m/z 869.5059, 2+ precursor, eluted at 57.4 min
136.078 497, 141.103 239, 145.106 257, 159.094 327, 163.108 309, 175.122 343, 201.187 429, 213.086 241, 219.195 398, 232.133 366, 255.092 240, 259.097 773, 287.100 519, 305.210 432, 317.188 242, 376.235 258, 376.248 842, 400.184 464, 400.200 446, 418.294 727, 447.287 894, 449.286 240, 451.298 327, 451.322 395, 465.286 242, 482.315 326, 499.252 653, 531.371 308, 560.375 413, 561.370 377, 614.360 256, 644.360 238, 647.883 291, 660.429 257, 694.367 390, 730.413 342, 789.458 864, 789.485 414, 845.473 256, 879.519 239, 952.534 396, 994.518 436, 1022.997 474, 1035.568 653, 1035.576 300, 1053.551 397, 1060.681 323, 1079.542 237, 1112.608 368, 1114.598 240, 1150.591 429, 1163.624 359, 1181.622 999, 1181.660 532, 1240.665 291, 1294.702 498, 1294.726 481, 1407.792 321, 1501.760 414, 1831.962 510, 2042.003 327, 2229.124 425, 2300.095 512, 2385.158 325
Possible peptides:
* (itraq8)-LLEEYTQILVVN	confident, 99%
Modifications: an iTRAQ 8-plex tag on the N-terminus | Calculated mass: 1736.9867 Da | Error: +6.1 ppm | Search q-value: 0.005 | Observed mass: 1736.997 Da | Specificity: one end was not made by the enzyme | Order taken from the database: V11-N12
Peak identities:
1181.622  b7
789.458  b4
418.294  b1
1035.568  b6-18
136.078  Y immonium
1294.726  b8
305.210  cleaved tag
1053.551  b6
952.534  b5
232.133  y2
1163.624  b7-18
1407.792  b9
531.371  b2
660.429  b3

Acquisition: Sampled organism(s): Arachis hypogaea. Recorded for this sample: run type: fraction series; material: shell; extract: high-pH reversed-phase peptide fraction; itraq channels: mixed treatment conditions. The digestion used trypsin. Measured on TripleTOF 5600.